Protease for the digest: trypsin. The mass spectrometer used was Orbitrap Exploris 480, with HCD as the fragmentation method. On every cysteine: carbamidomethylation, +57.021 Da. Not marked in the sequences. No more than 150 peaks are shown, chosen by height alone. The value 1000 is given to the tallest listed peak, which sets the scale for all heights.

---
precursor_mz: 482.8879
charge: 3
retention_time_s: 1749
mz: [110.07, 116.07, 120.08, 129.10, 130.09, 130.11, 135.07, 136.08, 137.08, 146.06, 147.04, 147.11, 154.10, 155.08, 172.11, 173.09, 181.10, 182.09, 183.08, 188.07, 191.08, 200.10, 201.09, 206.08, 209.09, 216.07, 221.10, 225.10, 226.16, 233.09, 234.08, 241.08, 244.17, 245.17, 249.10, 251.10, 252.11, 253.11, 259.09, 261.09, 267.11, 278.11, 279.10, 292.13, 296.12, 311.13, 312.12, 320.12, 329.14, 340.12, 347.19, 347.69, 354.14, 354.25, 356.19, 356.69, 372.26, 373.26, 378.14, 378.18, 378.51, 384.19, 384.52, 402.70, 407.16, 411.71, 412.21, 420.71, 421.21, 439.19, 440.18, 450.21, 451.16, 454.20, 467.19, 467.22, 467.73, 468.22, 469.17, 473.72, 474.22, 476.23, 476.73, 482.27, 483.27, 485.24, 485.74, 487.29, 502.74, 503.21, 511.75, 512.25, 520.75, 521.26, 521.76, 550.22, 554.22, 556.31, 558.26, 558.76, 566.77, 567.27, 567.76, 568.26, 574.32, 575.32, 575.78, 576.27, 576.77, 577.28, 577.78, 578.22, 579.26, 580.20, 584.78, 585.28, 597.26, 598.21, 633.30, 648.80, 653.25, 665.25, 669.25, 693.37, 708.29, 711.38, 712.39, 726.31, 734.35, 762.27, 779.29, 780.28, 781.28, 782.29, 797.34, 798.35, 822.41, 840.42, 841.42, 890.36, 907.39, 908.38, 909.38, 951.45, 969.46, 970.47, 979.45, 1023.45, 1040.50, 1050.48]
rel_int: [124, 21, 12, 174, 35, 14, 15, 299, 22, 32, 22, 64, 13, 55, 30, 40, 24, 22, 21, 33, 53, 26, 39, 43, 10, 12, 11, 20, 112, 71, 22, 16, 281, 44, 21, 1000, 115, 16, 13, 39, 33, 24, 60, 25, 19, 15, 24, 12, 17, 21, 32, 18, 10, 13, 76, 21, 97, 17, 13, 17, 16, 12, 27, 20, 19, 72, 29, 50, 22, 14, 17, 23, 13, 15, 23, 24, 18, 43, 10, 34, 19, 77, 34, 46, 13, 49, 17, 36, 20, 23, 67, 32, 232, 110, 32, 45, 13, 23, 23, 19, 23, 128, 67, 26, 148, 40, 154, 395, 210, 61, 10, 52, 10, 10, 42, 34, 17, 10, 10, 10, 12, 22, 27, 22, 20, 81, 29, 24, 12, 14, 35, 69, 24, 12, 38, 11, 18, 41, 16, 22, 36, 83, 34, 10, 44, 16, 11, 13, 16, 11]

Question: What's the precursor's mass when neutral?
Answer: By the relation M = (m/z − 1.00728) × 3, M is 1445.642 Da.

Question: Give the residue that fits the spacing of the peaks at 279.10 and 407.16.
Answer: The difference is 128.06, which corresponds to glutamine (Q), residue mass 128.06.

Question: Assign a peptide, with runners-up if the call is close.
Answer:
- DYQAEEHSDKPK: 99%

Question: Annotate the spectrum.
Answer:
* 147.11 = y1
* 244.17 = y2
* 372.26 = y3
* 487.29 = y4
* 574.32 = y5
* 711.38 = y6
* 356.19 = y6^2+
* 840.42 = y7
* 420.71 = y7^2+
* 969.46 = y8
* 485.24 = y8^2+
* 1040.50 = y9
* 520.75 = y9^2+
* 584.78 = y10^2+
* 279.10 = b2
* 407.16 = b3
* 129.10 = y1-H2O
* 130.09 = y1-NH3
* 226.16 = y2-H2O
* 354.25 = y3-H2O
* 556.31 = y5-H2O
* 693.37 = y6-H2O
* 347.19 = y6-H2O^2+
* 822.41 = y7-H2O
* 411.71 = y7-H2O^2+
* 951.45 = y8-H2O
* 476.23 = y8-H2O^2+
* 511.75 = y9-H2O^2+
* 575.78 = y10-H2O^2+
* 576.27 = y10-NH3^2+
* 261.09 = b2-H2O
* 251.10 = a2
* 172.11 = int QA-CO
* 173.09 = int AE-CO
* 183.08 = int AE-H2O
* 200.10 = int QA
* 201.09 = int AE
* 225.10 = int HS
* 241.08 = int EE-H2O
* 249.10 = int EH-H2O
* 259.09 = int EE
* 267.11 = int EH
* 292.13 = int YQ
* 311.13 = int QAE-H2O
* 329.14 = int QAE
* 340.12 = int HSD
* 354.14 = int EHS
* 467.19 = int AEEH
* 468.22 = int HSDK
* 469.17 = int EHSD
* 110.07 = immonium H
* 136.08 = immonium Y
* 130.11 = y1-H2O isotope
* 137.08 = immonium Y isotope
* 245.17 = y2 isotope
* 252.11 = a2 isotope
* 253.11 = a2 2nd isotope
* 347.69 = y6-H2O^2+ isotope
* 356.69 = y6^2+ isotope
* 373.26 = y3 isotope
* 412.21 = y7-H2O^2+ isotope
* 421.21 = y7^2+ isotope
* 476.73 = y8-H2O^2+ isotope
* 485.74 = y8^2+ isotope
* 512.25 = y9-H2O^2+ isotope
* 521.26 = y9^2+ isotope
* 521.76 = y9^2+ 2nd isotope
* 575.32 = y5 isotope
* 576.77 = y10-NH3^2+ isotope
* 577.28 = y10-NH3^2+ 2nd isotope
* 577.78 = y10-NH3^2+ 3rd isotope
* 585.28 = y10^2+ isotope
* 712.39 = y6 isotope
* 841.42 = y7 isotope
* 970.47 = y8 isotope

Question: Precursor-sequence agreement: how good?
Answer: Calc. m/z 482.8880, error -0.3 ppm.

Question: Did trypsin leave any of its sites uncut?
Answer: The peptide contains none.

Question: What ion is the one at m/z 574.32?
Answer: Identity of m/z 574.32: y5 - the last 5 residues (SDKPK), charge 1+.